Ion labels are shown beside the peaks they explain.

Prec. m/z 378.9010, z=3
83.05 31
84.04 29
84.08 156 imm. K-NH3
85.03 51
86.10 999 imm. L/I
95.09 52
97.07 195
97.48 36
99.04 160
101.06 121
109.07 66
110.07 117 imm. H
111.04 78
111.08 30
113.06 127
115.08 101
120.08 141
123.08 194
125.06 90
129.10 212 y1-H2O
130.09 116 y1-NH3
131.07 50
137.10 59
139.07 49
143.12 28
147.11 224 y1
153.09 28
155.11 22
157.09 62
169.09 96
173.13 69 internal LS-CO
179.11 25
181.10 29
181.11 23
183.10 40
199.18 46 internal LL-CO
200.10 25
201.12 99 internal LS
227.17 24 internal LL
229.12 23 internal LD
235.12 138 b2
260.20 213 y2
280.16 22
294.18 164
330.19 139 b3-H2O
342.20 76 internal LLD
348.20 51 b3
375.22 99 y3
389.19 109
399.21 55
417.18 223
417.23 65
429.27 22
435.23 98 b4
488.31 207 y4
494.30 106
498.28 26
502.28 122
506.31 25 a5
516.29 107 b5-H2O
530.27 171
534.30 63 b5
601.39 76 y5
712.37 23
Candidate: HPLSVLLDLK (0.99)
PTMs: none
Theoretical neutral mass: 1133.6808 Da
Precursor mass error: +0.3 ppm
Share of listed intensity explained: 52%
Cleavages seen: 8 of 9
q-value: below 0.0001
Precursor neutral mass: 1133.681 Da

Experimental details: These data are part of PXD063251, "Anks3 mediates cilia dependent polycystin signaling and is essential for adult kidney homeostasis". The sample material stems from Mus musculus. Anti-Anks3 immunoprecipitation with Protein G magnetic beads; SDS-PAGE, 75 kDa band excised, in-gel reduction, alkylation and trypsin digestion; nanoACQUITY C18 nanoLC, Orbitrap HCD MS/MS, label-free quantitation, triplicate injections. Sample conditions: strain: Pkd1 flox/flox; Pax8rtTA; TetOCre; material: primary kidney cell culture; extract: anti-Anks3 immunoprecipitate, 75 kDa gel band. Protein digestion was performed with trypsin. Instrument for these spectra: Q Exactive Plus.